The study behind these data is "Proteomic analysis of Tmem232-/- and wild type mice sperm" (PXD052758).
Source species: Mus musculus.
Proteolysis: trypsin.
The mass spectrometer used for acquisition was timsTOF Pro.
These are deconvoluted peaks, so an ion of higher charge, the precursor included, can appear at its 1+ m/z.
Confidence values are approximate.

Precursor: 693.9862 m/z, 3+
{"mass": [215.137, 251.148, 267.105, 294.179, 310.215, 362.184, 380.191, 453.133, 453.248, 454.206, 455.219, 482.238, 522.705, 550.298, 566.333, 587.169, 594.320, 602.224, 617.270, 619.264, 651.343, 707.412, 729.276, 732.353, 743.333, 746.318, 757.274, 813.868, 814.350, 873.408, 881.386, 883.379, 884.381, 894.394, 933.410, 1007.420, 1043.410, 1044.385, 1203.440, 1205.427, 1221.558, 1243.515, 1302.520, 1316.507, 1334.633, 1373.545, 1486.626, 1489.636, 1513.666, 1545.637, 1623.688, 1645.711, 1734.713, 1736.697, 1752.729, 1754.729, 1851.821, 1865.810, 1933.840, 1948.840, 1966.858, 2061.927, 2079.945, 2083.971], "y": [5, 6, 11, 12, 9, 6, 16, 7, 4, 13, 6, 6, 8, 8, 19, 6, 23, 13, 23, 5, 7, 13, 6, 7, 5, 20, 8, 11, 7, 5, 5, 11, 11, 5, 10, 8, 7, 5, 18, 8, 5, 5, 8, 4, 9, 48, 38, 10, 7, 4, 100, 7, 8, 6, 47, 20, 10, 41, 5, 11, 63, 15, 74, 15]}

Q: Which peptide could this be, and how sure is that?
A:
  ITLEHLGIC(cam)C(cam)HEYC(cam)FK (near certain, 99%)

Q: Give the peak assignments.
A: 1623.688 = y12; 2079.945 = precursor; 1966.858 = y15; 1373.545 = y10; 1752.729 = y13; 1865.810 = y14; 1486.626 = y11; 594.320 = b5; 617.270 = y4; 746.318 = y5; 566.333 = a5; 1203.440 = y8; 380.191 = LEH internal; 707.412 = b6; 602.224 = y8 2+; 454.206 = y3; 294.179 = y2; 884.381 = y6 M+1; 813.868 = b13 2+; 1948.840 = y15-H2O; 883.379 = y6; 933.410 = y14 2+; 310.215 = b3-H2O; 1334.633 = b11; 1734.713 = y13-H2O; 1043.410 = y7; 732.353 = b12 2+; 587.169 = C(cam)C(cam)HE internal; 362.184 = LEH-H2O internal; 251.148 = HL internal; 215.137 = b2; 1933.840 = b15; 1316.507 = y9

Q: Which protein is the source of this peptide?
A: Zinc finger protein 185 (Znf185, Q62394), residues 305 to 320 (other genes whose proteins hold it: 2).

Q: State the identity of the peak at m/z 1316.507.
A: Peak at m/z 1316.507, assigned y9: the last 9 residues (ICCHEYCFK), charge 1+.

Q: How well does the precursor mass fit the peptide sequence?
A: The m/z should be 693.9865 in theory, so the error is -0.4 ppm.

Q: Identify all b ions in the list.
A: b2, b5, b6, b11, b12, b13 and b15.